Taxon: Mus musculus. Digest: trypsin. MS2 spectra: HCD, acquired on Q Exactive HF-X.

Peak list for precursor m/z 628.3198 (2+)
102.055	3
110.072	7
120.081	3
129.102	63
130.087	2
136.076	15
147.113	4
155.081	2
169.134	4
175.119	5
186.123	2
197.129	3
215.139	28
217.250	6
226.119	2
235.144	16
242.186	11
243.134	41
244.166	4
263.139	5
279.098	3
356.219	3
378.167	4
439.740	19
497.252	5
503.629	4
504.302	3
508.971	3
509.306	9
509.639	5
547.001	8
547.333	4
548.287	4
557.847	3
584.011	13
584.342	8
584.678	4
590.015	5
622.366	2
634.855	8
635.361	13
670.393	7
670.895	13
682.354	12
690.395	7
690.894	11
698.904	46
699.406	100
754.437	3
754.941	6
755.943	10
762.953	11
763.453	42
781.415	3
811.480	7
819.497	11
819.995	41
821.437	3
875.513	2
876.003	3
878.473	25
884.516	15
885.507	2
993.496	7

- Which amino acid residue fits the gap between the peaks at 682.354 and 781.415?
  The observed gap, 99.061, agrees with the residue mass of valine (V), 99.068.

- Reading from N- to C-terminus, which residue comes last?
  Arginine, written R.

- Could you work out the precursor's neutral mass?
  Neutral mass = 2 × (m/z − 1.00728) = 1254.625 Da.

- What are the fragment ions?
  immonium E: 102.06
immonium Y: 136.08
y1: 175.12
a2: 235.14
b2: 263.14
b3: 378.17
y7^2+: 439.74
y8^2+: 497.25
y5: 682.35
y6: 781.42
y7: 878.47
y8: 993.50

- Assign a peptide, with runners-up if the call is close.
  VYDPVSEYKR, 0.99

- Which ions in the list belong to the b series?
  b2 and b3.